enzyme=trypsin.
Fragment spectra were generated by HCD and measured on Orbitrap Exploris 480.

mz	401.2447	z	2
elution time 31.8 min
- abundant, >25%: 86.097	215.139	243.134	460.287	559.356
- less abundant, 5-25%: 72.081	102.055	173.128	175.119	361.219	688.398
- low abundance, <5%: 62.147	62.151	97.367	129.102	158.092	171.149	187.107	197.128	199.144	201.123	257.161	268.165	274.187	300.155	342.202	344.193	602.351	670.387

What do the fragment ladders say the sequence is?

Neutral mass 800.475 Da (precursor m/z 401.2447, 2+).

The y series goes from the C-terminus, and its starting value is water plus a proton (19.018):
y1 175.119: +156.101 = R
y2 274.187: +99.068 = V
y3 361.219: +87.032 = S
y4 460.287: +99.068 = V
y5 559.356: +99.069 = V
y6 688.398: +129.042 = E
Final y -> MH+: 113.08 = L/I

Reading from the N-terminal end, the b series starts at a proton (1.007):
b2 243.134: +242.127 = a gap that fits E + L/I, or K + N (order open)
b3 342.202: +99.068 = V

The matched sequence, LEVVSVR, has a theoretical mass of 800.476 Da. The mass differences alone cannot distinguish L from I.

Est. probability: 0.99
Fragment annotation:
ion	m/z
imm V	72.081
imm L/I	86.097
imm E	102.055
y1-NH3	158.092
int(VV-CO)	171.149
y1	175.119
int(VS)	187.107
int(VV)	199.144
a2	215.139
b2	243.134
y2-NH3	257.161
y2	274.187
b3	342.202
y3-NH3	344.193
y3	361.219
y4	460.287
y5	559.356
y6-H2O	670.387
y6	688.398